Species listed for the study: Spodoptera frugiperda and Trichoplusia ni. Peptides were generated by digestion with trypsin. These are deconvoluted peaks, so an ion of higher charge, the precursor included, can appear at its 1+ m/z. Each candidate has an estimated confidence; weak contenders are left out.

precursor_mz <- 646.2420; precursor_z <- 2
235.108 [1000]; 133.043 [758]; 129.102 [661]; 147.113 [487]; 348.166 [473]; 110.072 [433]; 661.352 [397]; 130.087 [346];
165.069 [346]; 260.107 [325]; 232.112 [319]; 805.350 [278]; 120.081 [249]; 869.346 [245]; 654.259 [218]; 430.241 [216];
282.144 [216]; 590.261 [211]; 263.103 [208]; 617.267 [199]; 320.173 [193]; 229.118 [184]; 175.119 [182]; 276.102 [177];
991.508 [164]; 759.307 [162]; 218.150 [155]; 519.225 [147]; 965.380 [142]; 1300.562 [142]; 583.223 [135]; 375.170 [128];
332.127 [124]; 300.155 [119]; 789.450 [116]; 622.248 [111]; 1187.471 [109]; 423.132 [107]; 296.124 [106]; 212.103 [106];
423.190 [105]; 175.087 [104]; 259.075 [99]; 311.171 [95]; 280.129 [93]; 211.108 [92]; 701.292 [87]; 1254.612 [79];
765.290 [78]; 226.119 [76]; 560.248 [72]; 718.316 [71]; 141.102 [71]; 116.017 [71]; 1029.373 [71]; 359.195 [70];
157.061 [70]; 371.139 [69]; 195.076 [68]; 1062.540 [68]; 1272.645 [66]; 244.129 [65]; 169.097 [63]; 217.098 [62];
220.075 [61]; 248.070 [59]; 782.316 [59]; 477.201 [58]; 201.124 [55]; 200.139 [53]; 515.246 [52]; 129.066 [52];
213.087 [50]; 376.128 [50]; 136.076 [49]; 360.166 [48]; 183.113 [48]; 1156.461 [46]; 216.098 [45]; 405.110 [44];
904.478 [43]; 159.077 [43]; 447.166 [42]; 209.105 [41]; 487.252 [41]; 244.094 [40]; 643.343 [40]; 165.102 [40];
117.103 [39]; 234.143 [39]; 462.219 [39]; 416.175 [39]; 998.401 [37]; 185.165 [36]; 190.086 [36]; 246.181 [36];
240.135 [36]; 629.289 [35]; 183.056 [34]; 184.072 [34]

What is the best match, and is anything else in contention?
- DFC[Carbamidomethyl]SQAC[Carbamidomethyl]M[Oxidation]EK, 99%

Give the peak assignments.
120.081 -> imm F | 129.102 -> y1-H2O | 130.087 -> y1-NH3 | 133.043 -> imm C(cam) | 147.113 -> y1 | 235.108 -> a2 | 263.103 -> b2 | 359.195 -> y3-CH4SO | 376.128 -> int(C[Carbamidomethyl]SQ) | 423.132 -> b3 | 423.190 -> y3 | 447.166 -> int(C[Carbamidomethyl]SQA) | 519.225 -> y4-CH4SO | 583.223 -> y4 | 590.261 -> y5-CH4SO | 654.259 -> y5 | 718.316 -> y6-CH4SO | 765.290 -> y6-NH3 | 782.316 -> y6 | 805.350 -> y7-CH4SO | 869.346 -> y7 | 965.380 -> y8-CH4SO | 1029.373 -> y8

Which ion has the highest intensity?
m/z 235.108 is identified as a2, representing the first 2 residues (DF), charge 1+, minus CO.

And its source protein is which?
Uncharacterized protein LOC118277789 isoform X1 (LOC118277789, A0A9R0DZV5, Spodoptera frugiperda), residues 781 to 790 (not unique: other genes encoding it, 2).

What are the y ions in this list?
y1, y3, y4, y5, y6, y7 and y8.